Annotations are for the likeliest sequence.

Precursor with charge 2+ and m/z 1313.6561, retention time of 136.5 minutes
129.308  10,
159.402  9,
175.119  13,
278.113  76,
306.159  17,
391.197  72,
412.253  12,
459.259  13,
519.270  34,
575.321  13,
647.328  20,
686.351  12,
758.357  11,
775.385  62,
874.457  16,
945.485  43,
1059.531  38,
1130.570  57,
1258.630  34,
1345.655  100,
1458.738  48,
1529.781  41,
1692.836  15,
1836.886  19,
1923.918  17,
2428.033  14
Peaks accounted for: y1 = 175.119; y2 = 306.159; y4 = 519.270; y5 = 647.328; y6 = 775.385; y7 = 874.457; y8 = 945.485; y9 = 1059.531; y10 = 1130.570; y11 = 1258.630; y12 = 1345.655; y13 = 1458.738; y14 = 1529.781; y15 = 1692.836; y17 = 1836.886; y18 = 1923.918; b2 = 278.113; b3 = 391.197; b5 = 575.321; y6-NH3 = 758.357; b6-NH3 = 686.351; internal-NLLA = 412.253
First choice: YNLLAQSGSYALSQANAVQQNVMR
How sure: 99%
Precursor mass error: +0.3 ppm
Intensity explained: 94%
Backbone bonds with an ion: 19 of 23
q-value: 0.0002
Source protein: Flagellin (NAMH_1612, B9L6L1)
Location: 463-486
Order taken from the database: Y1-N2, L4-A5, G8-S9, N21-V22

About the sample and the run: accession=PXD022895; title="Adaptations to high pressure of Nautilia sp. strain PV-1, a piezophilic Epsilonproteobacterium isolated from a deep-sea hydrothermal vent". Organism(s): Nautilia sp. PV-1. Sample details: strain: PV-1; material: cells; genome: NZ_CP026530. Digested with trypsin. MS used: Q Exactive HF.